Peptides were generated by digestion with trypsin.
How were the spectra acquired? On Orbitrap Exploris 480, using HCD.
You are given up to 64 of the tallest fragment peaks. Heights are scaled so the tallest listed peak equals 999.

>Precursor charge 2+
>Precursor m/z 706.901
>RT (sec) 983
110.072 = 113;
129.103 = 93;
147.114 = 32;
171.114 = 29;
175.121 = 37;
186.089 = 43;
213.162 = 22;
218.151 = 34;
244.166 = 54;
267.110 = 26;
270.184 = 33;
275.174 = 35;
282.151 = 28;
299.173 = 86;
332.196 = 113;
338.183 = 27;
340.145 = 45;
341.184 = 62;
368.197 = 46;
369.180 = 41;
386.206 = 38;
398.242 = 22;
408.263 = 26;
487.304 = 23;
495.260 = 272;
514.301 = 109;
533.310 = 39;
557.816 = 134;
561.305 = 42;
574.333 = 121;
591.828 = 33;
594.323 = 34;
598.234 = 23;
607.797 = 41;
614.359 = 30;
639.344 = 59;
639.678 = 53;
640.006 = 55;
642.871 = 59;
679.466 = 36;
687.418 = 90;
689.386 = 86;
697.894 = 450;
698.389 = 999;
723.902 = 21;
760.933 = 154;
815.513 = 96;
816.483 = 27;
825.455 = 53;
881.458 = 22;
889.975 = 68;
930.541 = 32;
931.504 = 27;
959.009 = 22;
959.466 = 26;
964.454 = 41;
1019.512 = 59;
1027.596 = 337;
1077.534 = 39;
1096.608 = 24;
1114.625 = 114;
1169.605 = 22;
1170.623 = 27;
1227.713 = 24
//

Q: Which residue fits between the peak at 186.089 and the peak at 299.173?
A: Delta = 113.084; match: leucine or isoleucine (L/I) (residue mass 113.084).

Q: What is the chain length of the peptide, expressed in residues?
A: 14 residues in total.

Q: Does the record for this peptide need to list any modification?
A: No.

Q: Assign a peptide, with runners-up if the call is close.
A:
1. QGLSPDKLSAVAAR, probability 99%

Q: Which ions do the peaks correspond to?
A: y(1) (175.121), y(5) (487.304), y(6) (574.333), y(7) (687.418), y(8) (815.513), y(8)++ (408.263), y(9) (930.541), y(10) (1027.596), y(10)++ (514.301), y(11) (1114.625), y(11)++ (557.816), y(12) (1227.713), y(12)++ (614.359), y(13)++ (642.871), b(2) (186.089), b(3) (299.173), b(4) (386.206), b(11) (1096.608), b(4)-H2O (368.197), b(4)-NH3 (369.180), prec-H2O++ (697.894), prec-NH3++ (698.389), internal-GL (171.114), internal-PDK (341.184)

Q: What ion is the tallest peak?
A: Peak at m/z 698.389, assigned prec-NH3++: the whole peptide after loss of ammonia.

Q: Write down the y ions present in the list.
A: y1, y5, y6, y7, y8, y9, y10, y11, y12 and y13.